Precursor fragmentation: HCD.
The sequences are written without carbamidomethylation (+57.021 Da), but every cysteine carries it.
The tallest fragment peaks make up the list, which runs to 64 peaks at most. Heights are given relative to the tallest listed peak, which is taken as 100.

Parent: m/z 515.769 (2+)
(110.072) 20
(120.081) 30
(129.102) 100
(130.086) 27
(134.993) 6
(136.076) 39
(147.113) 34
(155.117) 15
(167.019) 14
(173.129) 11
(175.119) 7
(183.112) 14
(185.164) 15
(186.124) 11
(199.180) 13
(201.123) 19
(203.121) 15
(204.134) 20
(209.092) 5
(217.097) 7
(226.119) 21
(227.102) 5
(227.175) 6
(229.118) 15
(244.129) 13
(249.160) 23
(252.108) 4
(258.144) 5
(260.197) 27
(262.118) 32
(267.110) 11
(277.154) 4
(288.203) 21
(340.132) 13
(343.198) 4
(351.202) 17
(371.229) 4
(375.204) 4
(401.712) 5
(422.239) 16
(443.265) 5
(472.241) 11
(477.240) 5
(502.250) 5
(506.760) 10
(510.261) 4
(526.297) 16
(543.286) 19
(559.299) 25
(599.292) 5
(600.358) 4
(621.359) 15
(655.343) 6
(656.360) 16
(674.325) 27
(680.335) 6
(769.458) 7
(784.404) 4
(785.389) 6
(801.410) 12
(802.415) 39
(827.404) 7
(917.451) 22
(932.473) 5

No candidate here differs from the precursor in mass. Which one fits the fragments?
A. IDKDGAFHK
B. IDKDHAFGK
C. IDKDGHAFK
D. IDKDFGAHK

B, peptide IDKDHAFGK. Matching b and y ions: 8 for A, 13 for B, 8 for C and 8 for D.

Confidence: 99%
Peak annotations: 129.10 is y1-H2O, 802.42 is y7, 147.11 is y1, 120.08 is imm(F), 674.33 is y6, 130.09 is y1-NH3, 559.30 is y5, 917.45 is y8, 110.07 is imm(H), 204.13 is y2, 201.12 is a2, 351.20 is y3, 422.24 is y4, 229.12 is b2, 472.24 is b4, 186.12 is y2-H2O, 506.76 is prec-H2O^2+, 827.40 is b7, 785.39 is y7-NH3, 680.34 is b6, 401.71 is y7^2+, 784.40 is y7-H2O